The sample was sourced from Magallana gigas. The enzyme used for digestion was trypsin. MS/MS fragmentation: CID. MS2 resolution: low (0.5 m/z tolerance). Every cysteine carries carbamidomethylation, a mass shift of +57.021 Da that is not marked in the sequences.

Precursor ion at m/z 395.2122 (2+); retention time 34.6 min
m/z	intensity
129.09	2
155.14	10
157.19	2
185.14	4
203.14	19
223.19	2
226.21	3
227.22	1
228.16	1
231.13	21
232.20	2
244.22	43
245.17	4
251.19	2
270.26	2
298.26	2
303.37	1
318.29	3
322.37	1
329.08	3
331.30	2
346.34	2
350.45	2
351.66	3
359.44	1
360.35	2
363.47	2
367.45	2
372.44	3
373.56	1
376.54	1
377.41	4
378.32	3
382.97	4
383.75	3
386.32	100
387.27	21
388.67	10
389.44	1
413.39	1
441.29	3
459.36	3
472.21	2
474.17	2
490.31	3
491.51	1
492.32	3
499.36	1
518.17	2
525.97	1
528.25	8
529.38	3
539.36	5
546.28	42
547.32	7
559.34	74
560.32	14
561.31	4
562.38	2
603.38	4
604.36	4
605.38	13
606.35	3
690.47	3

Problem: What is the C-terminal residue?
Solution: K (lysine).

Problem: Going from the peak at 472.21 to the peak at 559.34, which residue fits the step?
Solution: Subtraction gives 87.13, which matches the residue mass of serine (S) (87.03).

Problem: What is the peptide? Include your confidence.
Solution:
1. VMSIDPK	strong, 95%

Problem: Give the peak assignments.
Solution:
386.32 precursor-H2O(2+)
559.34 y5
244.22 y2
546.28 b5
231.13 b2
203.14 a2
560.32 y5 isotope
528.25 b5-H2O
547.32 b5 isotope
690.47 y6
529.38 b5-H2O isotope
226.21 y2-H2O
318.29 b3
472.21 y4

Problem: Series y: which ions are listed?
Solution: y2, y4, y5 and y6.

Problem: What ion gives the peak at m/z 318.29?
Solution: The m/z 318.29 peak is b3, meaning the first 3 residues (VMS), charge 1+.

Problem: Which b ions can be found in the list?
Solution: b2, b3 and b5.